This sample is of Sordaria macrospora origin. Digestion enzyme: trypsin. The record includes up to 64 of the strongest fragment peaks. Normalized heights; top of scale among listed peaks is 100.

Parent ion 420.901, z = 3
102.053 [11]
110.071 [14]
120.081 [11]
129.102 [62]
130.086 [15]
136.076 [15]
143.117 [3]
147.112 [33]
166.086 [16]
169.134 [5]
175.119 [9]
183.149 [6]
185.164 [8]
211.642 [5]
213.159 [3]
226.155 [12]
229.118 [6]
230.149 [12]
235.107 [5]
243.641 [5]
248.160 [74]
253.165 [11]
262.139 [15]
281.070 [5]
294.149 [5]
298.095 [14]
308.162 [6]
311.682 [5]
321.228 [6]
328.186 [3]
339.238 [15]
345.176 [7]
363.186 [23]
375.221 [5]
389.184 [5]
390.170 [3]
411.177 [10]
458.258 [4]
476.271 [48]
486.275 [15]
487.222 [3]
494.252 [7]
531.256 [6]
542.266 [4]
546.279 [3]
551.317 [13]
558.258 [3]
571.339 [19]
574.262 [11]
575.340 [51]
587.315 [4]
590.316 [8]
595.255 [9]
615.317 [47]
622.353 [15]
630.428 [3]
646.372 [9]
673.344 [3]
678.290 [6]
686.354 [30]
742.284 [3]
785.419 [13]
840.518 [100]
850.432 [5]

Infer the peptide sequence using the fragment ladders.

Precursor record: m/z 420.901 | charge 3+ | neutral mass 1259.681 Da.

y series, reading in from the C-terminus, initial value water plus a proton (19.018):
y1 147.112: +128.094 = K
y2 248.160: +101.048 = T
y3 363.186: +115.026 = D
y4 476.271: +113.085 = L/I
y5 575.340: +99.069 = V
y6 646.372: +71.032 = A
Spacing between the final y ion and MH+: 614.32 = a gap, left open

b ions, from the N-terminus, starting at a proton (1.007):
b2 226.155: +225.148 = a gap that could be K + P
b3 339.238: +113.083 = L/I
b4 486.275: +147.037 = M(+15.99)
b5 615.317: +129.042 = E
b6 686.354: +71.037 = A
b7 785.419: +99.065 = V

The steps fix {225.148}LM(ox)EAVLDTK, where a mass stands for residues that they leave open. Each L may be isoleucine.

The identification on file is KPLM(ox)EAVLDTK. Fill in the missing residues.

Gap 225.148 -> KP (225.148)
Whole peptide: calculated 1259.680 Da, measured 1259.681.

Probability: 99%
Annotated peaks: y(1)-H2O 129.102, y(1)-NH3 130.086, y(1) 147.112, int. VL-CO 185.164, int. VL 213.159, b(2) 226.155, int. LD 229.118, y(2)-H2O 230.149, b(4)^2+ 243.641, y(2) 248.160, b(5)^2+ 308.162, b(3)-H2O 321.228, int. VLD 328.186, b(3) 339.238, y(3)-H2O 345.176, y(3) 363.186, int. LM(ox)E 390.170, y(4)-H2O 458.258, y(4) 476.271, b(4) 486.275, int. PLM(ox)E 487.222, b(5)-CH4SO 551.317, int. PLM(ox)EA 558.258, y(5) 575.340, b(5) 615.317, b(6)-CH4SO 622.353, y(6) 646.372, b(6) 686.354, b(7) 785.419